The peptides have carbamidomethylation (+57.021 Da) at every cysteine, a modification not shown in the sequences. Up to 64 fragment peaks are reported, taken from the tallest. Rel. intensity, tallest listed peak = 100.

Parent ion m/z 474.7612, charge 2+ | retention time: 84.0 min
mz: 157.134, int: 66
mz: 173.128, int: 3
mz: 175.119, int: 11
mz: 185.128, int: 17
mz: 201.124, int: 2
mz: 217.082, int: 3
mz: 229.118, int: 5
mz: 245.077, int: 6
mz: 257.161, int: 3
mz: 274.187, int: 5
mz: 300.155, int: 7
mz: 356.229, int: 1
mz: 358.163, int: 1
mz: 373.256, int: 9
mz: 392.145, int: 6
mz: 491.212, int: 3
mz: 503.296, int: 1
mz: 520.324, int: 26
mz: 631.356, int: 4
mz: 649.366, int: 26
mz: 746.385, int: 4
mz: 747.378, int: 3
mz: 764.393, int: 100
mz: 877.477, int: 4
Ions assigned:
175.119 → y1 +R
274.187 → y2 +V
373.256 → y3 +V
520.324 → y4 +F
649.366 → y5 +E
764.393 → y6 +D
877.477 → y7 +L
185.128 → b2 +AL
300.155 → b3 +D
257.161 → y2-NH3
356.229 → y3-NH3
503.296 → y4-NH3
631.356 → y5-H2O
746.385 → y6-H2O
157.134 → a2
201.124 → internal LD-CO
217.082 → internal DE-CO
229.118 → internal LD
245.077 → internal DE
358.163 → internal LDE
392.145 → internal DEF
491.212 → internal DEFV
Matches:
1. ALDEFVVR (confidence 99%)
Calculated monoisotopic mass: 947.5076 Da; Error: +0.2 ppm; Bond coverage: 7 of 7; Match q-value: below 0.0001; Species: Aquifex aeolicus; Precursor neutral mass: 947.508 Da; Order taken from the database: none

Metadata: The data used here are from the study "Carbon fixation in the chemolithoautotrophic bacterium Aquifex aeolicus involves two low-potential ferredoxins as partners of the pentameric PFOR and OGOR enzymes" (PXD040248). Biological source: Aquifex aeolicus. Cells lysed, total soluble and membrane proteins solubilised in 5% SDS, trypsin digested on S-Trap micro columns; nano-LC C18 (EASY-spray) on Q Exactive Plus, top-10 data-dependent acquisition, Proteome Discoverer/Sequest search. Sample details: strain: VF5; material: cells; medium: SME mineral medium with H2/CO2 and thiosulfate; time: late exponential phase; extract: soluble fraction. Proteins were cut into peptides with trypsin. How were the ions fragmented? By HCD.